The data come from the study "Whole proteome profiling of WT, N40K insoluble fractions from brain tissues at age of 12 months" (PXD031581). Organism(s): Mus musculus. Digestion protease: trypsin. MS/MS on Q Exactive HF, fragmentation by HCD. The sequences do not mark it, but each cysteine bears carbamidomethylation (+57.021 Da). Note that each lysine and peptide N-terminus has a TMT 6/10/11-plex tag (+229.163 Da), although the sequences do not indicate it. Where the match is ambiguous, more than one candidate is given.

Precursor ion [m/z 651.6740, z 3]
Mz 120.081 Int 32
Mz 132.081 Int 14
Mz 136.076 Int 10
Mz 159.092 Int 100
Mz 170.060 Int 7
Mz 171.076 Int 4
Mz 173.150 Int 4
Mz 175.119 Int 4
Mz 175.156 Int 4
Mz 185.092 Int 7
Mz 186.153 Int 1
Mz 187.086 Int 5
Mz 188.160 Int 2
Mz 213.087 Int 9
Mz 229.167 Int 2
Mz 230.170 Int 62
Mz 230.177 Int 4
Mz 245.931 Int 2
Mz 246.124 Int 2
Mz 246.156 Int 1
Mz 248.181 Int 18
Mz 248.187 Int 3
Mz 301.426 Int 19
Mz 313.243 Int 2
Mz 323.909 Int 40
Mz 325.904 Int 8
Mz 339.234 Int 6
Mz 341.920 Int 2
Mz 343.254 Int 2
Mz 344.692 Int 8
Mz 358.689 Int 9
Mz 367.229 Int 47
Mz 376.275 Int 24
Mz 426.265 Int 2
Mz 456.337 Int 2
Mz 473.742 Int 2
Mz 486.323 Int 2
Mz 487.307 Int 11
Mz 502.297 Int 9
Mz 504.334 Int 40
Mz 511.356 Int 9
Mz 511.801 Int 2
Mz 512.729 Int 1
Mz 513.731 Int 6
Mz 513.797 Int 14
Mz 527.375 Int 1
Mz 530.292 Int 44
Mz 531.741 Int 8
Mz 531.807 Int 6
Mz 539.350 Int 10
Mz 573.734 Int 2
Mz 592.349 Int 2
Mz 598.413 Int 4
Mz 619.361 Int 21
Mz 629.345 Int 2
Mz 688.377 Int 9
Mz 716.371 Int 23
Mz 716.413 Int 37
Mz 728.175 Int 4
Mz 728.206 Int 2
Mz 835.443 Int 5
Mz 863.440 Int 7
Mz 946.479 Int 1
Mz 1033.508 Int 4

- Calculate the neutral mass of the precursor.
  1952.000 Da, the result of (m/z minus 1.00728) times 3.

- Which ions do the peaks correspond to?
  159.09: W immonium, 230.17: cleaved tag, 367.23: b1, 530.29: b2, 504.33: y2, 716.41: y4, 120.08: F immonium, 376.28: y1, 716.37: b3, 619.36: y3, 487.31: y2-NH3, 136.08: Y immonium, 688.38: a3, 213.09: internal PD, 358.69: b3++, 502.30: a2, 863.44: b4, 185.09: internal PD-CO, 339.23: a1, 835.44: a4, 1033.51: b6-H2O, 486.32: y2-H2O, 473.74: b5-H2O++, 946.48: b5-H2O

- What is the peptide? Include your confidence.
  HYWFTSWPDQK
Estimated probability: 99%